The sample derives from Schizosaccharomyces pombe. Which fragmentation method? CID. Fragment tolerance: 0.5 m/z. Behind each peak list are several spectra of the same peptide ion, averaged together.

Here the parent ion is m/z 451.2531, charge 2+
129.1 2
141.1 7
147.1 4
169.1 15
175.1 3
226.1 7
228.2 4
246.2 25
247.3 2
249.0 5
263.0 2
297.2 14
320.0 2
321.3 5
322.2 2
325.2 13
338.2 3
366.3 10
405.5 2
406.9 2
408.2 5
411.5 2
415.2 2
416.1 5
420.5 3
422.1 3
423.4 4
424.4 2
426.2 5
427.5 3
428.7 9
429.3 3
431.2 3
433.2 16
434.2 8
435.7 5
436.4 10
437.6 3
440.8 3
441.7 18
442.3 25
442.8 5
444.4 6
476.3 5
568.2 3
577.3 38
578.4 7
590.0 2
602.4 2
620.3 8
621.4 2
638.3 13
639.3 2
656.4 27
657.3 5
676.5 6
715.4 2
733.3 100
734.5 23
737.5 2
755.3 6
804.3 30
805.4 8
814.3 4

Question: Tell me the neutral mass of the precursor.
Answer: Taking the proton mass 1.00728 off the m/z and then multiplying by 2 gives 900.492 Da.

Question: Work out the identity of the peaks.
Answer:
  129.1 y1-18
  141.1 a2
  147.1 y1
  169.1 b2
  226.1 b3
  228.2 y2-18
  246.2 y2
  297.2 a4
  325.2 b4
  408.2 b5-18
  426.2 b5
  442.3 precursor-18(2+)
  476.3 y4
  577.3 y5
  578.4 y5 M+1
  638.3 b7-18
  639.3 b7-18 M+1
  656.4 b7
  657.3 b7 M+1
  676.5 y6
  715.4 y7-18
  733.3 y7
  737.5 b8-18
  755.3 b8
  804.3 y8
  805.4 y8 M+1

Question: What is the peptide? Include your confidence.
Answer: {"PAGVTTEVK": "almost certain"}

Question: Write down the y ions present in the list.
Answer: y1, y2, y4, y5, y6, y7 and y8.

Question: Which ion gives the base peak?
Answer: Ion y7 is the peak at m/z 733.3: the last 7 residues (GVTTEVK), charge 1+.

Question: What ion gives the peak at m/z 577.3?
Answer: It is y5 at m/z 577.3: the last 5 residues (TTEVK), charge 1+.